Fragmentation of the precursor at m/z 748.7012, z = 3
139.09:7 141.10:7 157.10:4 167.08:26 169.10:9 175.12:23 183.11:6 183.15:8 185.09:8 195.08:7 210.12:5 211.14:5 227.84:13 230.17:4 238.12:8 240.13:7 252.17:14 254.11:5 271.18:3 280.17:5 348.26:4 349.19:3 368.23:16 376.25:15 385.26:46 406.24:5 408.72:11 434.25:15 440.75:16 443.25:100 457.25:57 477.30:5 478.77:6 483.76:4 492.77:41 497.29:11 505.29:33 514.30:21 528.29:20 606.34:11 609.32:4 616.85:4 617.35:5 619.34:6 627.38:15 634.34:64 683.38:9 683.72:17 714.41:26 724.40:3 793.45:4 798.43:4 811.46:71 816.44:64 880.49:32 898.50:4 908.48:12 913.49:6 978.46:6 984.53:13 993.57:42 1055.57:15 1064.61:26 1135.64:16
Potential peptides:
1. (tmtpro)-AEELS(ph)PAALS(ph)PSLEPIR (0.99)
Modifications: a TMTpro tag on the N-terminus, phosphorylation on S5 and phosphorylation on S10; Molecular formula: C86[13C]7H157N21[15N]2O36P2; Calculated monoisotopic mass: 2243.0812 Da; Error: +0.2 ppm; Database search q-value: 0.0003; Source protein: Rho guanine nucleotide exchange factor 5 (ARHGEF5, Q12774); Residues: 441-457; Species: Homo sapiens; Precursor neutral mass: 2243.082 Da
Fragment assignments: [(141.10, "internal-PA-CO"), (157.10, "internal-PS-CO"), (167.08, "internal-PS-H2O"), (169.10, "internal-PA"), (175.12, "y1"), (183.15, "internal-PI-CO"), (185.09, "internal-PS"), (211.14, "internal-PI"), (240.13, "internal-PAA"), (271.18, "y2-NH3"), (348.26, "a1"), (368.23, "y3-NH3"), (376.25, "b1"), (385.26, "y3"), (406.24, "y7++"), (440.75, "y8-H3PO4++"), (477.30, "a2"), (497.29, "y9-H3PO4++"), (505.29, "b2"), (514.30, "y4"), (606.34, "a3"), (616.85, "y12-H3PO4++"), (617.35, "y12-H3PO4++ isotope"), (627.38, "y5"), (634.34, "b3"), (714.41, "y6"), (793.45, "y7-H2O"), (811.46, "y7"), (816.44, "b5-H3PO4"), (880.49, "y8-H3PO4"), (913.49, "b6-H3PO4"), (978.46, "y8"), (984.53, "b7-H3PO4"), (993.57, "y9-H3PO4"), (1055.57, "b8-H3PO4"), (1064.61, "y10-H3PO4"), (1135.64, "y11-H3PO4")]

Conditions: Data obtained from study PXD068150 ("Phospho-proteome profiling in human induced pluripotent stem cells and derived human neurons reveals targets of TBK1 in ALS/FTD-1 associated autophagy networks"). Organism: Homo sapiens. Recorded for this sample: method: TMTpro 18-plex, Orbitrap HCD MS2. For digestion, trypsin was used. The experiment used HCD for fragmentation.